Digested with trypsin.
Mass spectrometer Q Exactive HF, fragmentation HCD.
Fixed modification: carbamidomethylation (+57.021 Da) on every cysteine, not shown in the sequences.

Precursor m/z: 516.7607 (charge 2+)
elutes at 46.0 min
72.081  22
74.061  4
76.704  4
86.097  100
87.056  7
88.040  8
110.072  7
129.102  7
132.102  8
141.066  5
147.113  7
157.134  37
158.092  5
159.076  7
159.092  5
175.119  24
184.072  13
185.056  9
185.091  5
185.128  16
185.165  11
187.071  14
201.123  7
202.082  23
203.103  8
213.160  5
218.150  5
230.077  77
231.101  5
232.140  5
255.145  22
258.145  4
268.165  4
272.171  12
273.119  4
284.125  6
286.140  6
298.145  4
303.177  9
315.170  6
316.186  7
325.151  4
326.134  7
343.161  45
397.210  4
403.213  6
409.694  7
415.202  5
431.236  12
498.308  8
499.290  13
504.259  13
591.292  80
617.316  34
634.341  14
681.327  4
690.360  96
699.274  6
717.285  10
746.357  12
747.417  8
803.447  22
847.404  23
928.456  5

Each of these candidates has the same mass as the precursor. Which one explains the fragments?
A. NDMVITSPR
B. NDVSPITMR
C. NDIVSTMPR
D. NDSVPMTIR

The answer is NDIVSTMPR, option C. Matched ions (b and y): 4 for A, 3 for B, 9 for C and 3 for D.

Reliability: 0.99
Fragment matches:
175.119	y(1)
272.171	y(2)
403.213	y(3)
504.259	y(4)
591.292	y(5)
690.360	y(6)
803.447	y(7)
230.077	b(2)
343.161	b(3)
158.092	y(1)-NH3
255.145	y(2)-NH3
325.151	b(3)-H2O
326.134	b(3)-NH3
87.056	a(1)
202.082	a(2)
315.170	a(3)
185.165	int(IV-CO)
213.160	int(IV)
72.081	V immonium
74.061	T immonium
86.097	L/I immonium
88.040	D immonium